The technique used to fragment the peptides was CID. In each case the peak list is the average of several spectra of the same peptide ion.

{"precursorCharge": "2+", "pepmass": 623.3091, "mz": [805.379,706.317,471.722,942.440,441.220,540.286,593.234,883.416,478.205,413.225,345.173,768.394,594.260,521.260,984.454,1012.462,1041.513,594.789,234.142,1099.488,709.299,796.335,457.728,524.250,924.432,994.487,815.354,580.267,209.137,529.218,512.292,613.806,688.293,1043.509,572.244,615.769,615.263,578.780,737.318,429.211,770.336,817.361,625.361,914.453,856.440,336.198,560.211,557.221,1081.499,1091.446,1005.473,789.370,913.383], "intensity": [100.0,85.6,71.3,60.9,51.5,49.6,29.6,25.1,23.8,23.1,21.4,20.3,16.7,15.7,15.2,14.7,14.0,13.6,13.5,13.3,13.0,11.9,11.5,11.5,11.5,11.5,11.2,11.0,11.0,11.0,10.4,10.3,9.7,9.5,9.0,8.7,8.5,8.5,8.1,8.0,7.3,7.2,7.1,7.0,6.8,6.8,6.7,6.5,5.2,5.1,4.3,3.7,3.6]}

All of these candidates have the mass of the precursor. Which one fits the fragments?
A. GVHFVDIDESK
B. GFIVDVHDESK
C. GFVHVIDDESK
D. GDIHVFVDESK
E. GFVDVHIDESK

Select C (GFVHVIDDESK).

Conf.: 99%
Annotated peaks:
234.142,y2+
478.205,y4+
593.234,y5+
706.317,y6+
805.379,y7+
942.440,y8+
471.722,y8++
1041.513,y9+
521.260,y9++
594.789,y10++
441.220,b4+
540.286,b5+
768.394,b7+
883.416,b8+
1012.462,b9+
1099.488,b10+
345.173,y3-H2O+
924.432,y8-H2O+
413.225,a4+
512.292,a5+
984.454,a9+
336.198,int(VHV)